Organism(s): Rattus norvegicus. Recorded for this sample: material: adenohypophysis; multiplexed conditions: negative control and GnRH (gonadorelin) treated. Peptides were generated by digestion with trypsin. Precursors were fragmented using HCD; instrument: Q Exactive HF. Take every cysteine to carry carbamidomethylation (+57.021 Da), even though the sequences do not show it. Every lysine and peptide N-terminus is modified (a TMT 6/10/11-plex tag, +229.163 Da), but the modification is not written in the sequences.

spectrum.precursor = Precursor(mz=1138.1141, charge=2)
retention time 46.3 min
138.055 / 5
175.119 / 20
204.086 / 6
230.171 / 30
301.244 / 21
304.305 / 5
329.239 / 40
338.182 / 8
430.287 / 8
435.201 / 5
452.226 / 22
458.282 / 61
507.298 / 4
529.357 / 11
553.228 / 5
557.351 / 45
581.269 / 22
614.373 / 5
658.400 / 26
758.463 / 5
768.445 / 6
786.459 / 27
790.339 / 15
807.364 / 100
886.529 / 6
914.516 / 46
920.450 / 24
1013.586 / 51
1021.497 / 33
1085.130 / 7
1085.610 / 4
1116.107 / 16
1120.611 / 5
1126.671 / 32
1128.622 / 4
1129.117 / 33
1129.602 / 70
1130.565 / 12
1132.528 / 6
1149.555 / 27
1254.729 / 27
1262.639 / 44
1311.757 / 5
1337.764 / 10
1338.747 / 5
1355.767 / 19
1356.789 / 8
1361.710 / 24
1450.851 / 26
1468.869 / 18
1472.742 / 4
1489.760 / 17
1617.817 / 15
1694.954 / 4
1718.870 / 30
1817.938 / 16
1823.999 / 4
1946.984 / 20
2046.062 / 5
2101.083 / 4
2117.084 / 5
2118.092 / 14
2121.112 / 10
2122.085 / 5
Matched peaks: y1 +R 175.119; y2 +Y 338.182; y3 +N 452.226; y4 +E 581.269; y6 +PE 807.364; y7 +L 920.450; y8 +T 1021.497; y9 +Q 1149.555; y10 +L 1262.639; y11 +V 1361.710; y12 +Q 1489.760; y13 +Q 1617.817; y14 +T 1718.870; y15 +V 1817.938; y16 +E 1946.984; b1 +V 329.239; b2 +E 458.282; b3 +V 557.351; b4 +T 658.400; b5 +Q 786.459; b6 +Q 914.516; b7 +V 1013.586; b8 +L 1126.671; b9 +Q 1254.729; b10 +T 1355.767; b11 +L 1468.869; b13 +PE 1694.954; b14 +E 1823.999; y3-NH3 435.201; y6-NH3 790.339; y9-NH3 1132.528; y12-NH3 1472.742; b5-H2O 768.445; b10-H2O 1337.764; b10-NH3 1338.747; b11-H2O 1450.851; a1 301.244; a2 430.287; a3 529.357; a5 758.463; precursor-H2O++ 1129.117; precursor-NH3++ 1129.602; intact tag 230.171
Possible sequences:
#1 VEVTQQVLQTLPEENYR, 99%
Calculated monoisotopic mass: 2274.2059 Da | Matched intensity: 89% | Cleavages seen: 15 of 16 | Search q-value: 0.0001 | Source protein: Rho GTPase activating protein 1 (Arhgap1, A0A0G2JYR5) | Position in protein: 446-462 | Measured neutral mass: 2274.214 Da | Order not fixed by the main ion series: P12-E13